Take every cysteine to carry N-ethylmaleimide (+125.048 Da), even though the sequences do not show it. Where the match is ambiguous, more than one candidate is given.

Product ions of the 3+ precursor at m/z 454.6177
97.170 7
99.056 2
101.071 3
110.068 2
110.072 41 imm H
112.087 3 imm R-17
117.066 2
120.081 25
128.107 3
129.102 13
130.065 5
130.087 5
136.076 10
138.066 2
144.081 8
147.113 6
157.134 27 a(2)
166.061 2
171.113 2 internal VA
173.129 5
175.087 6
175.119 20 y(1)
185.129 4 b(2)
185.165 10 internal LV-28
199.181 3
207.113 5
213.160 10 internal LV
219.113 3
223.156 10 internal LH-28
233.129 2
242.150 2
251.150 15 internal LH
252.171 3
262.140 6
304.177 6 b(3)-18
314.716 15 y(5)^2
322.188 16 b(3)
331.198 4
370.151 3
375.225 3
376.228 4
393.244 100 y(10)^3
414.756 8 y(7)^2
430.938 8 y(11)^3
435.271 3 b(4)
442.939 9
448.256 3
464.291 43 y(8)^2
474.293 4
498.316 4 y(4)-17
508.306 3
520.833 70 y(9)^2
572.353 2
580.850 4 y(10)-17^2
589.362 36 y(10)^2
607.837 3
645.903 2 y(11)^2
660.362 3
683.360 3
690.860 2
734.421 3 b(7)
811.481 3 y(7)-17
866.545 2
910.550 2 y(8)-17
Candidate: ALHLVAELALRR (confidence 99%)
Mods: none; Measured neutral mass: 1360.831 Da; Order taken from the database: A6-E7, L8-R11

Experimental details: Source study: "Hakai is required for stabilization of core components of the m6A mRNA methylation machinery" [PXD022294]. The sample derives from Drosophila melanogaster. Cleaved with trypsin. MS instrument: Q Exactive Plus | fragmentation: HCD.